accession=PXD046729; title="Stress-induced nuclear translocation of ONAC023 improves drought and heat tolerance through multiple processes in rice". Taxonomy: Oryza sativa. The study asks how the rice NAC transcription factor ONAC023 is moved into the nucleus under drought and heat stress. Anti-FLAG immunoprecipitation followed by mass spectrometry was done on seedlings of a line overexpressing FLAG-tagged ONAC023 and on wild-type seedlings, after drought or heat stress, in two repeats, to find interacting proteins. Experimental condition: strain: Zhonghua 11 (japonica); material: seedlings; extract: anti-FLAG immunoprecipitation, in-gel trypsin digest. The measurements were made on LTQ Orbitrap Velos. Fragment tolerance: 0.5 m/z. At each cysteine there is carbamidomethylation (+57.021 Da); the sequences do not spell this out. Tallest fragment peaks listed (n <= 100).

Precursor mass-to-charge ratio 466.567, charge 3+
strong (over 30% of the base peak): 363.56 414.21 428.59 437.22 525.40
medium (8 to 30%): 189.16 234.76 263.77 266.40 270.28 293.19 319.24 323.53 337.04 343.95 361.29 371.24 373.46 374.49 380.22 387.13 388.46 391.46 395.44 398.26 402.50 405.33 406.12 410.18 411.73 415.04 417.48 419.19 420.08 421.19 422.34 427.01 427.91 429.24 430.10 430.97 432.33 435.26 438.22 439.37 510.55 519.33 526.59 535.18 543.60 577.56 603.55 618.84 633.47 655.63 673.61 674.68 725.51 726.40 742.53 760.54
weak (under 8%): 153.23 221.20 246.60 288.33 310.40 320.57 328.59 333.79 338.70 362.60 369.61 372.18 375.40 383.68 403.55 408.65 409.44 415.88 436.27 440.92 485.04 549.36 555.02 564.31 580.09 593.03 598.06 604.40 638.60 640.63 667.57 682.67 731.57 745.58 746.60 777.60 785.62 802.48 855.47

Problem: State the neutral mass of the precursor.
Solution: Result 1396.679 Da; calc: (m/z − 1.00728) × 3.

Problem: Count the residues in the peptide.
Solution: Number of residues: 11.

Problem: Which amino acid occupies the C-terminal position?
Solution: K = lysine.

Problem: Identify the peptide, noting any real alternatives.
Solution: RGT[Phospho]M[Oxidation]LAELIQK[Acetyl] - 95%

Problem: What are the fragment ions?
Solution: y4-H2O or b4-NH3 = 525.40; b6^2 or y6-H2O^2 = 363.56; b7^2 = 428.59; y7^2 = 429.24; b6 = 726.40; y5^2 = 337.04; y4 = 543.60; b3 = 395.44; b8^2 = 485.04; b7 = 855.47; y9^2 = 593.03

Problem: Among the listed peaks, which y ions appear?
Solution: y4, y5, y7 and y9.

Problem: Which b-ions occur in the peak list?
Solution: b3, b6, b7 and b8.

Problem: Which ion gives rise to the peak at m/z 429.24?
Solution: The ion y7^2 accounts for m/z 429.24: the last 7 residues (LAELIQK), charge 2+.